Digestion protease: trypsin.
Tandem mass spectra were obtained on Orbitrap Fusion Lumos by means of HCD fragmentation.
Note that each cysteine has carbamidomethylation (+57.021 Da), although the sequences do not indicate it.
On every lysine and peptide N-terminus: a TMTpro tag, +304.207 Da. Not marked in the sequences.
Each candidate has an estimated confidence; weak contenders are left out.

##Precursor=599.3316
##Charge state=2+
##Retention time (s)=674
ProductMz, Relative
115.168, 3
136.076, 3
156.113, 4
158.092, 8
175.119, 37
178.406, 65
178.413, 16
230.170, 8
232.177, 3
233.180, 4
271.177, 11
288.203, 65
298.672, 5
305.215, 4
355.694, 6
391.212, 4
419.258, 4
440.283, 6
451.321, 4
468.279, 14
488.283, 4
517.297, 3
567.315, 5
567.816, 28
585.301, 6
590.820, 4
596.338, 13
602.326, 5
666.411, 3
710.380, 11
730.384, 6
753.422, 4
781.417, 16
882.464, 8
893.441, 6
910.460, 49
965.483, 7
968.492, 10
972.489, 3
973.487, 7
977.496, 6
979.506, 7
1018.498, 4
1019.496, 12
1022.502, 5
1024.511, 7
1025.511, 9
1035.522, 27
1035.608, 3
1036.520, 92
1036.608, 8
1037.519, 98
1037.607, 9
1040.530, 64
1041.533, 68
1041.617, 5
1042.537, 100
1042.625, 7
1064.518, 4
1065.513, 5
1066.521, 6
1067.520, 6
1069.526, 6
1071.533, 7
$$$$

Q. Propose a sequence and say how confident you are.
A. YQNAELR
Reliability: 0.99

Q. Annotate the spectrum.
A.
136.076	imm Y
158.092	y1-NH3
175.119	y1
271.177	y2-NH3
288.203	y2
305.215	tag ion
440.283	a1
468.279	b1
488.283	y4
585.301	y5-NH3
590.820	precursor-NH3++
596.338	b2
602.326	y5
710.380	b3
730.384	y6
753.422	a4
781.417	b4
882.464	a5
893.441	b5-NH3
910.460	b5

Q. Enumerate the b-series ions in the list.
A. b1, b2, b3, b4 and b5.

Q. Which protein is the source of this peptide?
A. AMP deaminase 2 (AMPD2, Q01433), residues 480 to 486.

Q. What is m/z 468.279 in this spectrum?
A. m/z 468.279 is due to b1, that is, the first residue (Y), charge 1+.

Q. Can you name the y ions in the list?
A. y1, y2, y4, y5 and y6.